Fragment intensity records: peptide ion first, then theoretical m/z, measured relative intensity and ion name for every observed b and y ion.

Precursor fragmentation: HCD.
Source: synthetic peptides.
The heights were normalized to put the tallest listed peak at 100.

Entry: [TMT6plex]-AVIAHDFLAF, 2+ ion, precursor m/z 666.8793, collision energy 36
BEGIN PEAKS
[166.086,1] (y1);
[301.207,1] (b1);
[361.232,12] (b5++);
[400.276,4] (b2);
[418.745,100] (b6++);
[492.279,19] (b7++);
[513.360,9] (b3);
[548.821,3] (b8++);
[584.397,27] (b4);
[721.456,2] (b5);
[836.483,4] (b6)
END PEAKS

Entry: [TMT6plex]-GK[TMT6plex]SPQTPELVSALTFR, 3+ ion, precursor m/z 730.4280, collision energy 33
BEGIN PEAKS
[175.119,18] (y1);
[322.187,4] (y2);
[322.728,4] (b2++);
[366.244,18] (b3++);
[423.235,4] (y3);
[478.800,64] (b5++);
[529.324,100] (b6++);
[536.319,4] (y4);
[566.822,9] (y10++);
[607.356,7] (y5);
[617.346,2] (y11++);
[642.372,36] (b8++);
[694.388,20] (y6);
[698.914,29] (b9++);
[748.448,18] (b10++);
[791.964,9] (b11++);
[793.457,13] (y7);
[827.482,7] (b12++);
[884.024,4] (b13++);
[906.541,9] (y8);
[956.593,4] (b5);
[1008.083,4] (b15++);
[1035.583,4] (y9);
[1057.641,4] (b6);
[1132.636,29] (y10);
[1233.684,4] (y11)
END PEAKS

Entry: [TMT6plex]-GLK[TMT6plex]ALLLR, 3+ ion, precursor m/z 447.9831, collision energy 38
BEGIN PEAKS
[175.119,72] (y1);
[287.192,4] (b1);
[288.203,4] (y2);
[379.270,13] (b3++);
[400.276,4] (b2);
[401.287,6] (y3);
[414.789,43] (b4++);
[471.331,100] (b5++);
[471.837,50] (y6++);
[514.371,11] (y4);
[527.873,69] (b6++);
[528.379,42] (y7++);
[584.415,20] (b7++);
[585.408,14] (y5);
[757.534,1] (b3);
[941.655,2] (b5)
END PEAKS

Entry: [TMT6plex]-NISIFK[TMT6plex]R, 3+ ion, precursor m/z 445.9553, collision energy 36
BEGIN PEAKS
[175.119,100] (y1);
[266.692,5] (y2++);
[340.226,6] (y3++);
[344.213,60] (b1);
[396.768,8] (y4++);
[457.297,67] (b2);
[496.826,19] (y6++);
[532.377,3] (y2);
[544.329,99] (b3);
[581.373,64] (b6++);
[657.413,38] (b4);
[679.445,7] (y3);
[792.529,5] (y4);
[804.482,16] (b5);
[879.561,13] (y5);
[992.645,4] (y6)
END PEAKS

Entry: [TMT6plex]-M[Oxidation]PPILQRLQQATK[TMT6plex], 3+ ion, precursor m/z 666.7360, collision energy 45
BEGIN PEAKS
[376.276,100] (y1);
[377.206,56] (b1);
[474.258,4] (b2);
[477.323,57] (y2);
[537.335,7] (y7++);
[548.361,69] (y3);
[601.364,6] (y8++);
[657.906,20] (y9++);
[676.419,47] (y4);
[684.395,18] (b4);
[714.448,13] (y10++);
[761.442,5] (b11++);
[762.975,48] (y11++);
[797.479,6] (b5);
[804.478,34] (y5);
[811.501,98] (y12++);
[917.562,36] (y6);
[1073.663,6] (y7);
[1201.721,9] (y8);
[1314.806,6] (y9);
[1450.840,7] (b10);
[1524.942,8] (y11)
END PEAKS

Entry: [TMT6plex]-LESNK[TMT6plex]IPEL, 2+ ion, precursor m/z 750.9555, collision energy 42
BEGIN PEAKS
[261.145,3] (y2);
[343.254,37] (b1);
[358.197,19] (y3);
[471.281,2] (y4);
[472.297,40] (b2);
[515.818,100] (b5++);
[559.329,22] (b3);
[572.361,34] (b6++);
[620.887,2] (b7++);
[673.372,21] (b4);
[685.408,8] (b8++);
[828.539,3] (y5);
[942.582,3] (y6);
[1029.614,3] (y7);
[1030.630,7] (b5);
[1143.714,1] (b6);
[1158.657,2] (y8)
END PEAKS

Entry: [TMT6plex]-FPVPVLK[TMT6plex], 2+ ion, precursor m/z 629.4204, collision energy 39
BEGIN PEAKS
[343.244,13] (y4++);
[376.276,24] (y1);
[377.239,87] (b1);
[474.291,12] (b2);
[489.360,25] (y2);
[573.360,29] (b3);
[588.428,4] (y3);
[685.481,100] (y4);
[769.481,6] (b5);
[784.549,6] (y5);
[881.602,60] (y6);
[882.565,4] (b6)
END PEAKS

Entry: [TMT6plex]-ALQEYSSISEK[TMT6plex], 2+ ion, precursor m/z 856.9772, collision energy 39
BEGIN PEAKS
[301.207,100] (b1);
[376.276,59] (y1);
[414.291,59] (b2);
[505.318,18] (y2);
[542.350,41] (b3);
[592.350,46] (y3);
[671.393,43] (b4);
[705.434,11] (y4);
[792.466,14] (y5);
[834.456,19] (b5);
[879.498,19] (y6);
[921.488,12] (b6);
[1008.520,15] (b7);
[1042.562,15] (y7);
[1121.604,6] (b8);
[1171.604,10] (y8);
[1208.636,5] (b9);
[1299.663,7] (y9);
[1337.679,4] (b10);
[1412.747,6] (y10)
END PEAKS

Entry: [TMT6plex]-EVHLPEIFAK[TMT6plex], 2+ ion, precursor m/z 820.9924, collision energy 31
BEGIN PEAKS
[359.213,17] (b1);
[376.276,9] (y1);
[447.313,8] (y2);
[458.281,23] (b2);
[467.763,1] (b6++);
[592.355,3] (y8++);
[594.381,11] (y3);
[595.340,45] (b3);
[641.890,1] (y9++);
[707.465,7] (y4);
[708.424,69] (b4);
[836.508,3] (y5);
[933.561,100] (y6);
[1046.645,18] (y7);
[1047.604,6] (b7);
[1183.704,15] (y8);
[1194.672,3] (b8);
[1265.709,2] (b9);
[1282.772,7] (y9)
END PEAKS

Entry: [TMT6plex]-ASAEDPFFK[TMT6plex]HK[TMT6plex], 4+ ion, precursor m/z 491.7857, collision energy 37
BEGIN PEAKS
[257.171,24] (y2++);
[290.869,5] (y3+++);
[301.207,12] (b1);
[339.892,14] (y4+++);
[376.276,40] (y1);
[388.239,19] (b2);
[388.915,17] (y5+++);
[421.266,59] (y6+++);
[435.800,57] (y3++);
[459.276,39] (b3);
[459.608,1] (y7+++);
[509.334,100] (y4++);
[513.335,36] (y2);
[582.868,47] (y5++);
[588.319,29] (b4);
[631.395,32] (y6++);
[688.908,2] (y7++);
[703.346,88] (b5);
[726.400,2] (b9++);
[800.399,2] (b6);
[947.467,2] (b7)
END PEAKS